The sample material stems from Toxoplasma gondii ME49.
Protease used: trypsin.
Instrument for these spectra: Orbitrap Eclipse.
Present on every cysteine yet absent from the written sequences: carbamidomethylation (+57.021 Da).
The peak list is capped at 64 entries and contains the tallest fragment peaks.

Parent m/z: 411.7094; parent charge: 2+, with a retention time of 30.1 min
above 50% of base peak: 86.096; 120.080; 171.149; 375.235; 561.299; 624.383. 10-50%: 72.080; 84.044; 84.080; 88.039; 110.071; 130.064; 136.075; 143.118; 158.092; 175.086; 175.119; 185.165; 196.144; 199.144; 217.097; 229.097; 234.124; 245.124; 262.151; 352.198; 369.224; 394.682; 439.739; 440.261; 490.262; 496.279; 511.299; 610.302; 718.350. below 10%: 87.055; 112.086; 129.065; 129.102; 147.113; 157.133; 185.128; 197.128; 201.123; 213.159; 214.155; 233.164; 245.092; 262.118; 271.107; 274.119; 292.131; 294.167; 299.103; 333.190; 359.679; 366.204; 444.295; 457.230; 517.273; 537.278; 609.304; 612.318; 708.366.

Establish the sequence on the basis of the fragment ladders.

With a charge of 2+, the precursor at m/z 411.7094 amounts to 821.404 Da as a neutral molecule.

y ions: C-terminus first, starting mass water plus a proton (19.018):
y1 175.119: +156.101 = R
y2 262.151: +87.032 = S
y3 375.235: +113.084 = L/I
y4 490.262: +115.027 = D
y5 561.299: +71.037 = A
y6 708.366: +147.067 = F
Between the last y ion and the whole peptide (MH+): 114.05 = N

The peptide NFADLSR is the match, with a theoretical mass of 821.403 Da. These steps cannot tell L from I.

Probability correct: 99%
Fragment matches:
86.096  imm L/I
87.055  a1
88.039  imm D
112.086  imm R-NH3
120.080  imm F
158.092  y1-NH3
175.119  y1
201.123  LS internal
234.124  a2
245.092  b2-NH3
245.124  y2-NH3
262.118  b2
262.151  y2
375.235  y3
490.262  y4
561.299  y5
708.366  y6